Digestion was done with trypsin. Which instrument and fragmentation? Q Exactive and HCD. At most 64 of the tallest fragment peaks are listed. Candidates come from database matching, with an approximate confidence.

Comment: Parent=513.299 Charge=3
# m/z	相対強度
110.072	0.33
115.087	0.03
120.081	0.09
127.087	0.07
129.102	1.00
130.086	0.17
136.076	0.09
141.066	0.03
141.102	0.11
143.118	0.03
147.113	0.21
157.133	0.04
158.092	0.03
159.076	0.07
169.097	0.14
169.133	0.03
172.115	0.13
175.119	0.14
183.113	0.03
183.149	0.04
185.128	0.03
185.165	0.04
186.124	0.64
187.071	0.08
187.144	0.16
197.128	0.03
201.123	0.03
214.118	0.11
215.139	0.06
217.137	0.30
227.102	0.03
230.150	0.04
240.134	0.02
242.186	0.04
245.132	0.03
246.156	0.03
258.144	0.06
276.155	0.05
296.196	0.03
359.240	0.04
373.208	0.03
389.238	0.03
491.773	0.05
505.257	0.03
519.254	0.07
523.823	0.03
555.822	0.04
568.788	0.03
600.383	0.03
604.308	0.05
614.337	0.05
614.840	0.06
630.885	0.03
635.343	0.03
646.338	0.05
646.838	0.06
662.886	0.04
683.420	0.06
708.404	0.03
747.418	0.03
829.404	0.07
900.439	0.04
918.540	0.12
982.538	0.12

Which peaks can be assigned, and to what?
147.113 = y1, 276.155 = y2, 389.238 = y3, 635.343 = y5, 982.538 = y8, 491.773 = y8^2+, 555.822 = y9^2+, 662.886 = y11^2+, 214.118 = b2, 129.102 = y1-H2O, 130.086 = y1-NH3, 258.144 = y2-H2O, 708.404 = y6-CH4SO, 918.540 = y8-CH4SO, 523.823 = y9-CH4SO^2+, 630.885 = y11-CH4SO^2+, 186.124 = a2, 110.072 = imm. H

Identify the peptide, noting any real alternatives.
#1 NVTLKPIHM(+15.99)VLEK (0.99)

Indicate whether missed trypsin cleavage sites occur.
No missed cleavages.

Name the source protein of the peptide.
Homoserine kinase (thrB, B6EKY7), residues 82 to 94.

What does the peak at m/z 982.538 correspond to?
You are looking at y8 at m/z 982.538, which corresponds to the last 8 residues (PIHMVLEK), charge 1+.